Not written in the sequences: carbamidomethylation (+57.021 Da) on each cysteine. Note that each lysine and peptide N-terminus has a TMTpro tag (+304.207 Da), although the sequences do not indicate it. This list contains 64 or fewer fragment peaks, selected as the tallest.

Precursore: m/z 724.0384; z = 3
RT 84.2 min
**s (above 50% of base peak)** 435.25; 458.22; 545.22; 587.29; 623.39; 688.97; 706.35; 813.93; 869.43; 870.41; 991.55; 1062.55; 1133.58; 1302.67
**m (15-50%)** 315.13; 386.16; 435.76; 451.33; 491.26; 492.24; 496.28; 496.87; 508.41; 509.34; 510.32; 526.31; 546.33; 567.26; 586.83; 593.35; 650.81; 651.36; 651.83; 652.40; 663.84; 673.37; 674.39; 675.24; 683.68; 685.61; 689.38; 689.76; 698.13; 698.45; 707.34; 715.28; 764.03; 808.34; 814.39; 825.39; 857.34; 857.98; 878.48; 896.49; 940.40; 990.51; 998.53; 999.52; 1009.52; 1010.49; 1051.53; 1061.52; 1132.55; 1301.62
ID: DFELSLYEPVGASPGER
Reliability: 99%
Competing matches: none in contention
Modifications: only the fixed ones
Calculated monoisotopic mass: 2169.0915 Da
Error: +0.9 ppm
Bonds covered: 7 of 16
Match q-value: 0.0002
Organism: Streptomyces formicae
Precursor neutral mass: 2169.093 Da
Peak annotations: y9++ = 435.25, y4 = 458.22, y5 = 545.22, y5 M+1 = 546.33, b2 = 567.26, b8++ = 651.36, y7 = 673.37, y7 M+1 = 674.39, b13++ = 857.34, y9 = 869.43, y9 M+1 = 870.41, b5-H2O = 878.48, b5 = 896.49, b6-H2O = 991.55, y10 or b16++ = 998.53, b6 = 1009.52, b6 M+1 = 1010.49, b8 = 1301.62

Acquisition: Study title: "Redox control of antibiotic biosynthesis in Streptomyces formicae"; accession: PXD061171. The sample comes from Streptomyces formicae. Recorded for this sample: material: whole-cell biomass; medium: SFM agar; time: 5 days growth. Enzyme used for proteolysis: trypsin. Fragment spectra were generated by CID and measured on Orbitrap Eclipse. Expect fragment mass errors of up to 0.5 m/z.